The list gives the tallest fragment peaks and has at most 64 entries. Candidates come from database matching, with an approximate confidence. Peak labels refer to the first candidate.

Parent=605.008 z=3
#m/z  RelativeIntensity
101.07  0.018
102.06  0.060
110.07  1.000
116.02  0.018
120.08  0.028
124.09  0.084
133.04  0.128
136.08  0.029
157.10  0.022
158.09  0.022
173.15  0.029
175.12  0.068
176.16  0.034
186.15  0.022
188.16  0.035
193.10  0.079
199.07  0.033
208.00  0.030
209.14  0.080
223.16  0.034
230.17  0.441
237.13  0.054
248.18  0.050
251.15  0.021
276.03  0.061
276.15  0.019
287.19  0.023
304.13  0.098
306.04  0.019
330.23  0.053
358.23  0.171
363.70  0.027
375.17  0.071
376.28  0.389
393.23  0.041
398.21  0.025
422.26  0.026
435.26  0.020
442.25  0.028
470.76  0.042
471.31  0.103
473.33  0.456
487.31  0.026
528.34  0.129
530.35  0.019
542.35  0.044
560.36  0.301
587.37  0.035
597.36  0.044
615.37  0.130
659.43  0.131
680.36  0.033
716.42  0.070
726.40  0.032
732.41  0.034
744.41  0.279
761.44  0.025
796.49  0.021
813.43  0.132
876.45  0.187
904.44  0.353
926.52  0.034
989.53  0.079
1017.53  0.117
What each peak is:
- y1 +K[+229.1629], 376.28
- y2 +P, 473.33
- y3 +S, 560.36
- y4 +V, 659.43
- y5 +H, 796.49
- b1 +[+229.1629]-Q, 358.23
- b2 +L, 471.31
- b3 +G, 528.34
- b4 +S, 615.37
- b5 +E, 744.41
- b6 +C[+57.0215], 904.44
- b7 +L, 1017.53
- y3-H2O, 542.35
- b4-H2O, 597.36
- b5-H2O, 726.40
- a1, 330.23
- a4, 587.37
- a5, 716.42
- a6, 876.45
- a7, 989.53
- internal-HV-CO, 209.14
- internal-LH-CO, 223.16
- internal-HV, 237.13
- internal-LH, 251.15
- imm. Q, 101.07
- imm. E, 102.06
- imm. H, 110.07
- imm. C(cam), 133.04
- intact tag, 230.17
Best hit: [+229.1629]-QLGSEC[+57.0215]LHVSPK[+229.1629] (99%)
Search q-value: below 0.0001 | Species: Mus musculus | Neutral mass: 1812.002 Da

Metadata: The sample is from Mus musculus. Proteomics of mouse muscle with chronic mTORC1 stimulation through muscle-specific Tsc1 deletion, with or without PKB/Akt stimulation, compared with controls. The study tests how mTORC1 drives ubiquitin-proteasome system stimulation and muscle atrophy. Recorded for this sample: material: skeletal muscle. Proteolysis was carried out with trypsin. The mass spectrometer was Q Exactive HF.